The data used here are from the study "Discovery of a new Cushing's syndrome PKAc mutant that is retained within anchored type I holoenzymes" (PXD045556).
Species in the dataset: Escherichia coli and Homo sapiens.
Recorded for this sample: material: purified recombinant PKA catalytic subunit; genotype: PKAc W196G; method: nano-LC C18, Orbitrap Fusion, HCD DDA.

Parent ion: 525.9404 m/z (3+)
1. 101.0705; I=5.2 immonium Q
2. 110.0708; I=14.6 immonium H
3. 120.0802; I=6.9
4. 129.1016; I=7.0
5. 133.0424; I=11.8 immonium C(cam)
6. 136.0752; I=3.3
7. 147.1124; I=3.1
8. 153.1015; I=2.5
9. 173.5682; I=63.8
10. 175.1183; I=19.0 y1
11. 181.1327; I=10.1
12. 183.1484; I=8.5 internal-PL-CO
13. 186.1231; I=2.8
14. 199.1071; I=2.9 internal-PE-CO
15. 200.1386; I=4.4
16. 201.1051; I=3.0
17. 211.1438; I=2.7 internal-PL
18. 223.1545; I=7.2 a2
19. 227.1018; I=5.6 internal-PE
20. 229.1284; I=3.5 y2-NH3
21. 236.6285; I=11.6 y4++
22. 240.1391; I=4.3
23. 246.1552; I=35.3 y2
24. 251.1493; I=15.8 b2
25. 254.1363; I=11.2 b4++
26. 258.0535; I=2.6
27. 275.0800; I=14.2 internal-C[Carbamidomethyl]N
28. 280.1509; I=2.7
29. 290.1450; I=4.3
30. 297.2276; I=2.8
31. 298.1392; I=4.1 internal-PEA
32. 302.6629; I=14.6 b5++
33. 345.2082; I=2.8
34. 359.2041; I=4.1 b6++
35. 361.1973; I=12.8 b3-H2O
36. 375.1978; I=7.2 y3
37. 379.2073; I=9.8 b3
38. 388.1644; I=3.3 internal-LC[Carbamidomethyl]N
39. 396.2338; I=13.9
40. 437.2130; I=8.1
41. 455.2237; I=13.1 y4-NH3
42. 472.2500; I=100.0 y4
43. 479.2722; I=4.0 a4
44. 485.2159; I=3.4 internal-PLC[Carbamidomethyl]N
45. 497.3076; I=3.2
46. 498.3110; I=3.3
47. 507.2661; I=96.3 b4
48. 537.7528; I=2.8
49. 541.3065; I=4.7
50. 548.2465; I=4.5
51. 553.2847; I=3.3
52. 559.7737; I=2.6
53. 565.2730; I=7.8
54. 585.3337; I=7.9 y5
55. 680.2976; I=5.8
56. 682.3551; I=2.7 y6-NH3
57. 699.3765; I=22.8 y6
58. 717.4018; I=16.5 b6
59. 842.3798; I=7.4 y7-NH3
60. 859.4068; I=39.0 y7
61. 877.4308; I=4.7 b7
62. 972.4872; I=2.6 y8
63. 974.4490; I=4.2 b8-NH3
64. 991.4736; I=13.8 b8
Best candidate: HLQQPLC[Carbamidomethyl]NIPEAR, 99%
Modifications: carbamidomethylation on C7
Chemical formula: C67H110N22O20S
Intensity explained: 75%
Bond coverage: 11 of 12